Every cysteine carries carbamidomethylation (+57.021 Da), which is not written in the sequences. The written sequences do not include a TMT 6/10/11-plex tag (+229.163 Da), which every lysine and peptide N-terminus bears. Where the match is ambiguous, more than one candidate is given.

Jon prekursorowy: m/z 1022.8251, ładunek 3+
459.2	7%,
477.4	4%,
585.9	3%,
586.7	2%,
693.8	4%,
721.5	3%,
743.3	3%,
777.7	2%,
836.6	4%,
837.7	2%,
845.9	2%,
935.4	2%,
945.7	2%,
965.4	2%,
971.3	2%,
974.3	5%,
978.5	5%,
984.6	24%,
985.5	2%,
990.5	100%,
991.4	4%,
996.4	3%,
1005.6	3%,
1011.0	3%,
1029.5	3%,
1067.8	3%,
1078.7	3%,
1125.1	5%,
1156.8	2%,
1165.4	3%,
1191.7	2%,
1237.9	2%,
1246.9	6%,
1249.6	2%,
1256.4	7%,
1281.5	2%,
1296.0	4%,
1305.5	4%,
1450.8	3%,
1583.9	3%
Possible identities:
* NDGVKES[Phospho]SESTNTTIEDEDTK 50%
* NDGVKESS[Phospho]ESTNTTIEDEDTK 20%
* NDGVKESSES[Phospho]TNTTIEDEDTK 5%
Positional isomers that this scan does not fully resolve.
Peak labels, taking the likeliest candidate: 459.2 (b2) | 477.4 (y2) | 585.9 (b7-H3PO4(2+)) | 721.5 (y4) | 836.6 (y5) | 837.7 (y5 13C) | 965.4 (y6) | 990.5 (precursor-H3PO4(3+)) | 1078.7 (y7) | 1246.9 (b19-H3PO4(2+))

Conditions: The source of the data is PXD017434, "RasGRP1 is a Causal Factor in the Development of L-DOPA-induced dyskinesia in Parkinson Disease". The sample was obtained from Mus musculus. Conditions of this sample: material: striatum; treatment: L-DOPA; extract: phosphopeptide enrichment (Fe-NTA). Peptides were generated by digestion with trypsin. Spectra were acquired by CID fragmentation; the instrument was Orbitrap Fusion. Fragment m/z values are accurate only to about 0.5.